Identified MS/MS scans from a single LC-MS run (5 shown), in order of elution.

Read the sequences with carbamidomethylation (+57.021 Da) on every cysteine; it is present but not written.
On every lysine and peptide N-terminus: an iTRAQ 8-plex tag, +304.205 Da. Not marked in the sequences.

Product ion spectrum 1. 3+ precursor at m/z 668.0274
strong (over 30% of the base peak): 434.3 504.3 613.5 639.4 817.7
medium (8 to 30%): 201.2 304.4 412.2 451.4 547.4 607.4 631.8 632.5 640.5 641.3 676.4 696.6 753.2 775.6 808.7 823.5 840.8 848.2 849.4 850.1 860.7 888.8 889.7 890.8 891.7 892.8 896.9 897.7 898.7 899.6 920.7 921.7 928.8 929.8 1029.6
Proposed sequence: EIEM(ox)INESEKR
How sure: fairly confident, 90%
Precursor mass error: -2.9 ppm
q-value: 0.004
Fragment annotation:
434.3	b1
304.4	y2(2+)
676.4	b3
412.2	y4(2+) or b4(2+)
547.4	b2
823.5	y4 or b4
607.4	y2

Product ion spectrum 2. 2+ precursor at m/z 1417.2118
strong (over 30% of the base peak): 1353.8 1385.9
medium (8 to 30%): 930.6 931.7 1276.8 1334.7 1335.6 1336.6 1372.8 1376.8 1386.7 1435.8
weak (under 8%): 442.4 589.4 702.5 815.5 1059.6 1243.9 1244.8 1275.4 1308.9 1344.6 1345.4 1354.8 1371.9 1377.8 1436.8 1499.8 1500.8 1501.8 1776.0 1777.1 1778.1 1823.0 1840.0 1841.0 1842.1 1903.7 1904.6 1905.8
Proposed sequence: HFILDECDKM(ox)LEQLDM(ox)R
How sure: fairly confident, 90%
Precursor mass error: +0.7 ppm
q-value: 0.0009
Fragment annotation:
930.6	b5
1334.7	b8
931.7	b5 iso1
1499.8	y9
1500.8	y9 iso1
589.4	b2
1059.6	b6
442.4	b1
815.5	b4
702.5	b3

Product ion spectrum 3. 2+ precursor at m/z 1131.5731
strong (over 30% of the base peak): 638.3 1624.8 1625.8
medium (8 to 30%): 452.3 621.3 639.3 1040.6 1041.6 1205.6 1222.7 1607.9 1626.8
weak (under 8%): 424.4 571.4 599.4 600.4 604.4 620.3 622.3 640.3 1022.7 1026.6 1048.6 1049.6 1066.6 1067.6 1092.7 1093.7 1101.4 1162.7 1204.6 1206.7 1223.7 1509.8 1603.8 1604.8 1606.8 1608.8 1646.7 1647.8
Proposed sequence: FFPASADRTVIDYNGER
How sure: fairly confident, 90%
Precursor mass error: -3.0 ppm
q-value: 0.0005
Fragment annotation:
1624.8	b12
638.3	y5
1625.8	b12 iso1
639.3	y5 iso1
1040.6	b7
1205.6	y10-NH3
1222.7	y10
1041.6	b7 iso1
621.3	y5-NH3
452.3	b1
1607.9	b12-NH3
599.4	b2
1223.7	y10 iso1
1606.8	b12-H2O
1066.6	y9
1048.6	y9-H2O
571.4	a2
1509.8	b11
424.4	a1
1067.6	y9 iso1
1646.7	y15-NH3
1608.8	b12-NH3 iso1
600.4	b2 iso1
620.3	y5-H2O
1206.7	y10-NH3 iso1
1204.6	y10-H2O
622.3	y5-NH3 iso1
1647.8	y15-NH3 iso1

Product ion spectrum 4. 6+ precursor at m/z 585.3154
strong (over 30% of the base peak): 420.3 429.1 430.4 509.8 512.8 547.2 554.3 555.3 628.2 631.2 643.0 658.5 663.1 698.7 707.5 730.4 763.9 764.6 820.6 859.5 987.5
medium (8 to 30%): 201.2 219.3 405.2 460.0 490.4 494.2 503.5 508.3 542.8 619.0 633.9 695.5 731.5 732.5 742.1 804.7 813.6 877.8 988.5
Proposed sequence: DYFEQYGKIEVIEIM(ox)TDRGSGK
How sure: confident, 99%
Precursor mass error: -1.2 ppm
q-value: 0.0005
Fragment annotation:
512.8	y7(2+)
707.5	y10(2+)
730.4	b3
420.3	b1
643.0	y9(2+)
820.6	b8(2+)
987.5	b5
763.9	y11(2+)
509.8	y11(3+)
859.5	b4
731.5	b3 iso1
813.6	y12(2+)
542.8	y12(3+)
490.4	y2-H2O
988.5	b5 iso1
804.7	y12-H2O(2+)
877.8	y13(2+) or y18-H2O(3+)
508.3	y2

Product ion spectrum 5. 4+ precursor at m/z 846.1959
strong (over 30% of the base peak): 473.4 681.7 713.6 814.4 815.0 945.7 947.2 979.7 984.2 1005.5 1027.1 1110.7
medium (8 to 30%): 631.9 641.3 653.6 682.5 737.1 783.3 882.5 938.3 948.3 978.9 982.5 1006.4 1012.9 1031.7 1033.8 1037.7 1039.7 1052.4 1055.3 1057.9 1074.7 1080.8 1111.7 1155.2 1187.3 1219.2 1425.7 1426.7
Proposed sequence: TTYLVLDEADRM(ox)LDM(ox)GFEPQIRK
How sure: fairly confident, 90%
Precursor mass error: -0.7 ppm
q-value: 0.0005
Fragment annotation:
473.4	y5(2+)
713.6	y9(2+) or b10(2+)
1110.7	b7
945.7	y5
978.9	y13(2+) or b14(2+)
1425.7	y9 or b10
1111.7	b7 iso1
882.5	b5
1052.4	b15(2+)
1074.7	y6
1219.2	b18(2+)

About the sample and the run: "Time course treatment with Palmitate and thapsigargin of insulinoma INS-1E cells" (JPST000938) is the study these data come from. This one is from Rattus rattus. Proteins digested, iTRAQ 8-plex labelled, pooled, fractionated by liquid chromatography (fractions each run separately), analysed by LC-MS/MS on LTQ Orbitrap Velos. Conditions of this sample: material: INS-1E insulinoma cells; strain: INS-1E. The sample was digested using trypsin. Acquisition details: instrument LTQ Orbitrap Velos, fragmentation CID. The fragment scans are low resolution (about ±0.5 m/z).